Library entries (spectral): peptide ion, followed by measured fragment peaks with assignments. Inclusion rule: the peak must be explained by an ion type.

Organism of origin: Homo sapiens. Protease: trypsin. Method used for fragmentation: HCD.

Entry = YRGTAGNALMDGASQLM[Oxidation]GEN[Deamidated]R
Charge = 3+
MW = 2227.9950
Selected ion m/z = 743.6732
mz,height,assignment
791.379,100,b8+
904.462,82,b9+
951.418,53,y8+
476.210,42,y4+
736.328,42,y6+
623.245,38,y5+
887.422,34,y8-CH4SO+
1079.477,34,y10+
1130.505,32,y11-CH4SO+
720.343,32,b7+
1194.503,31,y11+
396.194,30,b8++
763.383,27,a8+
1015.477,24,y10-CH4SO+
876.468,24,a9+
672.331,21,y6-CH4SO+
1261.544,20,y12-CH4SO+
1150.529,19,b11+
559.246,19,y5-CH4SO+
1325.544,19,y12+
1278.586,18,b13+
864.388,18,y7+
1207.551,17,b12+
304.096,15,int(MDG)
1035.505,15,b10+
216.098,14,int(SQ)
290.146,13,y2+
800.390,11,y7-CH4SO+
175.119,10,y1+
360.674,9,b7++
1250.587,8,a13+
958.455,7,y9-CH4SO+
1307.536,7,y12-H2O+
1022.455,6,y9+
1347.615,6,b14-H2O+
452.736,5,b9++
END
Confidence in the match: 0.99